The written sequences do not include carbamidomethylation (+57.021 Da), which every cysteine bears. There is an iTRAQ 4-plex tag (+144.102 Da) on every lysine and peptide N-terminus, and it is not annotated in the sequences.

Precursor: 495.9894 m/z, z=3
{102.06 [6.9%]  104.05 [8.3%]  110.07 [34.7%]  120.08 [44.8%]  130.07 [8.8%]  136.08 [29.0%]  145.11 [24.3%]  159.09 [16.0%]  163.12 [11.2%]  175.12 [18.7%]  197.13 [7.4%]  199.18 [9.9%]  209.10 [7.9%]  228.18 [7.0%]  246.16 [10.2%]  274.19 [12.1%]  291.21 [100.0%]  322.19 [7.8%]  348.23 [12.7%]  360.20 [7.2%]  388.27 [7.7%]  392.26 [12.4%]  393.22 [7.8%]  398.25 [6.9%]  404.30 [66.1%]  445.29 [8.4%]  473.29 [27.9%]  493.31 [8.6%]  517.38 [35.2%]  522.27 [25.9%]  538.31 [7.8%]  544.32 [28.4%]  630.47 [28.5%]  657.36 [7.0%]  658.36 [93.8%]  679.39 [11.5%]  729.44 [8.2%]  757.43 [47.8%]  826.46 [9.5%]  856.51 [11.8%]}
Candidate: TNLANVVLLLK
How sure: 0.99
Mods: only the fixed ones | Molecular formula: C63[13C]6H124N16[15N]2O17 | Calculated mass: 1484.9534 Da | Mass error: -4.7 ppm | Matched intensity: 60% | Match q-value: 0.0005 | Neutral mass: 1484.946 Da
Fragment annotation: 291.21 (y1 +K) | 404.30 (y2 +L) | 517.38 (y3 +L) | 630.47 (y4 +L) | 246.16 (b1 +T) | 360.20 (b2 +N) | 473.29 (b3 +L) | 544.32 (b4 +A) | 658.36 (b5 +N) | 757.43 (b6 +V) | 856.51 (b7 +V) | 274.19 (y1-NH3) | 445.29 (a3) | 729.44 (a6) | 145.11 (tag ion)

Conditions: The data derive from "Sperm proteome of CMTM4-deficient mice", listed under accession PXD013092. Source species: Mus musculus. Experimental condition: material: sperm; itraq mix: Cmtm4 knockout and wild type. Protease: trypsin. Data were collected on Q Exactive.